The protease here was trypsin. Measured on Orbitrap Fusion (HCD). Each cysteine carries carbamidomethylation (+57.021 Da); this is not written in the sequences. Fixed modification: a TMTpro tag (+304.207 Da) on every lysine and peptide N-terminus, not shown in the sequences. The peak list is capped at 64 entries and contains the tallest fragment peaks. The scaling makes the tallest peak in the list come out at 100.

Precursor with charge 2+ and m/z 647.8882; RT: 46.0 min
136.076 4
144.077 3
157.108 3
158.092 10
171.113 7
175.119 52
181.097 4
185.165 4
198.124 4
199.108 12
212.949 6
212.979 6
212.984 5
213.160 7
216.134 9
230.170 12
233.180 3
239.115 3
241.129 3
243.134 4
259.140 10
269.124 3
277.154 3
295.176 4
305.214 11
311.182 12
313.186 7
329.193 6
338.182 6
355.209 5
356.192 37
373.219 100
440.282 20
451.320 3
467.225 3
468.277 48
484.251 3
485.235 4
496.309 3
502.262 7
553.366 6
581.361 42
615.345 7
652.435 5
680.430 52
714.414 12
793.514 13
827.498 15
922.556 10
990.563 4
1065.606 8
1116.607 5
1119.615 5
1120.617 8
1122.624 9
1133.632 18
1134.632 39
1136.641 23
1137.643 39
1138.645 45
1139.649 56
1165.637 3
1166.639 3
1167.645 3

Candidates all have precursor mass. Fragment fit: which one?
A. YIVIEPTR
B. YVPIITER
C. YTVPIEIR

A
b and y ions with a match: 11 for A, 3 for B and 3 for C.

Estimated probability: 0.99
Fragment matches: 175.12 = y1+ | 373.22 = y3+ | 502.26 = y4+ | 615.35 = y5+ | 714.41 = y6+ | 827.50 = y7+ | 468.28 = b1+ | 581.36 = b2+ | 680.43 = b3+ | 793.51 = b4+ | 922.56 = b5+ | 157.11 = y1-H2O+ | 158.09 = y1-NH3+ | 259.14 = y2-NH3+ | 355.21 = y3-H2O+ | 356.19 = y3-NH3+ | 484.25 = y4-H2O+ | 485.24 = y4-NH3+ | 440.28 = a1+ | 553.37 = a2+ | 652.44 = a3+ | 171.11 = int(PT-CO) | 181.10 = int(PT-H2O) | 185.17 = int(IV-CO) | 199.11 = int(PT) | 213.16 = int(IV) | 243.13 = int(IE) | 136.08 = Imm-Y | 305.21 = intact tag